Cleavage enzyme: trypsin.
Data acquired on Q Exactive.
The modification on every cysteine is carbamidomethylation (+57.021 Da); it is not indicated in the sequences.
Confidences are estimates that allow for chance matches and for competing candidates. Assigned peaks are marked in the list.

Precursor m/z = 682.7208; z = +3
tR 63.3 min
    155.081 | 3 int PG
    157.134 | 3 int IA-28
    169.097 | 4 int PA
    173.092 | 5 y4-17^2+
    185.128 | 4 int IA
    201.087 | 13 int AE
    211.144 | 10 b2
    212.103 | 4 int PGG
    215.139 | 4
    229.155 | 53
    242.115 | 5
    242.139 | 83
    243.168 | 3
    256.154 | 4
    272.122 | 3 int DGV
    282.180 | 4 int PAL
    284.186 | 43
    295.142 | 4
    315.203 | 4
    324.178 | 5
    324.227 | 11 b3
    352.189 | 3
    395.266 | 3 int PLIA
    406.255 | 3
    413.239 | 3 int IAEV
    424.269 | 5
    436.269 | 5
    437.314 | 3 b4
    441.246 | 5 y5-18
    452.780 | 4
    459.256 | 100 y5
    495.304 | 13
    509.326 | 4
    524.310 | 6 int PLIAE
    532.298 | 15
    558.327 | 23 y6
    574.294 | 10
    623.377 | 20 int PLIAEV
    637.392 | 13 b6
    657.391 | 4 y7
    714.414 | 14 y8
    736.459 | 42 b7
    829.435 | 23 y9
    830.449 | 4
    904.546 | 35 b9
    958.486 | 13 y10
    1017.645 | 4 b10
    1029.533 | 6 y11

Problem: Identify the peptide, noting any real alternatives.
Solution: IPLIAEVPALAEDGVVPGGTK
Assignment confidence: 0.99
Close rivals: n/a

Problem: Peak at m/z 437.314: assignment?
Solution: The peak at m/z 437.314 belongs to b4, i.e. the first 4 residues (IPLI), charge 1+.